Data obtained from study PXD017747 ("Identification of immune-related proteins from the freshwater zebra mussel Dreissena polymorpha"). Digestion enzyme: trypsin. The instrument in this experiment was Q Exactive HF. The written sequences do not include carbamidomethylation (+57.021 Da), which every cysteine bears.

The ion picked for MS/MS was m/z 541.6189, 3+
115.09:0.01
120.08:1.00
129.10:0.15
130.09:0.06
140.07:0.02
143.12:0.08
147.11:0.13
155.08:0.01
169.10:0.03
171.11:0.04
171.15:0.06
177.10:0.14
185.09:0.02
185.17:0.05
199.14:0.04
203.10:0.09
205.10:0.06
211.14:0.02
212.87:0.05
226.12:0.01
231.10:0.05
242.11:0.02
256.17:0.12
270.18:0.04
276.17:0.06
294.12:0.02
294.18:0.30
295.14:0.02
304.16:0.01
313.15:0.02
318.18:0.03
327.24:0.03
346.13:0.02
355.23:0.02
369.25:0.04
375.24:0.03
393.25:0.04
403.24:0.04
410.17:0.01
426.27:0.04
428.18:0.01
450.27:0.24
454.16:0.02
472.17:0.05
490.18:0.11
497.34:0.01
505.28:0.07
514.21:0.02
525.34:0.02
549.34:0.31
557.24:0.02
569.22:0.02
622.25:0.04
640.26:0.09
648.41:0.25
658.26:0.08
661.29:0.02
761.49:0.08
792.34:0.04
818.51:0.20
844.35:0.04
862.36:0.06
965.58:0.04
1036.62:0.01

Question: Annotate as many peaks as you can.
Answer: 147.11 -> y1 +K, 294.18 -> y2 +F, 393.25 -> y3 +V, 450.27 -> y4 +G, 549.34 -> y5 +V, 648.41 -> y6 +V, 761.49 -> y7 +L, 818.51 -> y8 +G, 965.58 -> y9 +F, 1036.62 -> y10 +A, 231.10 -> b2 +TE, 346.13 -> b3 +D, 490.18 -> b5 +SG, 658.26 -> b7 +PA, 862.36 -> b9 +FG, 129.10 -> y1-H2O, 130.09 -> y1-NH3, 276.17 -> y2-H2O, 375.24 -> y3-H2O, 472.17 -> b5-H2O, 569.22 -> b6-H2O, 640.26 -> b7-H2O, 844.35 -> b9-H2O, 203.10 -> a2, 143.12 -> int(GL-CO), 155.08 -> int(GP), 169.10 -> int(PA), 171.11 -> int(GL), 171.15 -> int(VV-CO), 177.10 -> int(FG-CO), 199.14 -> int(VV), 205.10 -> int(FG), 226.12 -> int(GPA), 242.11 -> int(SGP), 256.17 -> int(VVG), 270.18 -> int(GLV), 304.16 -> int(GVF), 313.15 -> int(SGPA), 318.18 -> int(FGL), 355.23 -> int(VVGV), 369.25 -> int(GLVV), 403.24 -> int(VGVF), 120.08 -> immonium F

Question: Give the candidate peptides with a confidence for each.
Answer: TEDSGPAFGLVVGVFK 99%

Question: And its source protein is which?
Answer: Uncharacterized protein (DPMN_108189, A0A9D4QKP6), residues 696 to 711; the same sequence is also encoded elsewhere (other genes: 1).